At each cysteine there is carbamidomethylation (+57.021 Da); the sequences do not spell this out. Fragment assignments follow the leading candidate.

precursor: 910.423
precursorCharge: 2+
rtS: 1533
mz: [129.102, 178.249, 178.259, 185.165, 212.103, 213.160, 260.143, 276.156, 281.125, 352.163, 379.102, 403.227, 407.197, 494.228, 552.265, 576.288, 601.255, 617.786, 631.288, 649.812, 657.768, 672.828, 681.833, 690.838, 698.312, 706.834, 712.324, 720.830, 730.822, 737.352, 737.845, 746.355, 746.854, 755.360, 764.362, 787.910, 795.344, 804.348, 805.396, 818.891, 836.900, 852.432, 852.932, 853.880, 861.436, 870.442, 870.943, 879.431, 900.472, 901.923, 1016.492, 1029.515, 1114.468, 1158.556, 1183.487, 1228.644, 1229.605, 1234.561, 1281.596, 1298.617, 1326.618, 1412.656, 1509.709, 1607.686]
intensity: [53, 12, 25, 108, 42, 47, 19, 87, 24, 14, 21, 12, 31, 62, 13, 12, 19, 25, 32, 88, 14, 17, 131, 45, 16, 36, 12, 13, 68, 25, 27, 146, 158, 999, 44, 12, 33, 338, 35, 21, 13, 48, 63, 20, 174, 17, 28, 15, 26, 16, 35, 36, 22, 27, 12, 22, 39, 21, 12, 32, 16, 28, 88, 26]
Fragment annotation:
276.16 → y2
407.20 → y3
494.23 → y4
631.29 → y5
900.47 → y7
1029.52 → y8
1158.56 → y9
1229.61 → y10
1607.69 → y13
804.35 → y13^2
853.88 → y14^2
213.16 → b2
1326.62 → b11
836.90 → b14^2
1298.62 → y11-H3PO4
649.81 → y11-H3PO4^2
1412.66 → y12-H3PO4
706.83 → y12-H3PO4^2
1509.71 → y13-H3PO4
755.36 → y13-H3PO4^2
795.34 → y13-H2O^2
1228.64 → b11-H3PO4
787.91 → b14-H3PO4^2
185.17 → a2
861.44 → prec-H3PO4^2
212.10 → int(PN)
260.14 → int(MK)
379.10 → int(PNS(ph))
ID: IVPNS(ph)AEERLHSMKE, 0.99
Elemental formula: C73H123N22O28PS | Calculated mass: 1818.8335 Da | Protein: Alpha-S1-casein (CSN1S1, P02662) | Taxon: Bos taurus | Measured neutral mass: 1818.831 Da | Order not shown by the fragments: P3-S5, R9-L10

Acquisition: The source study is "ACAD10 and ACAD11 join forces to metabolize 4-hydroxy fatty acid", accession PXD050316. Sample species: Homo sapiens. Conditions of this sample: material: cell lysate affinity pull-down; extract: anti-HA pull-down. Proteins were proteolysed with Glu-C. Measured on Orbitrap Fusion Lumos (HCD).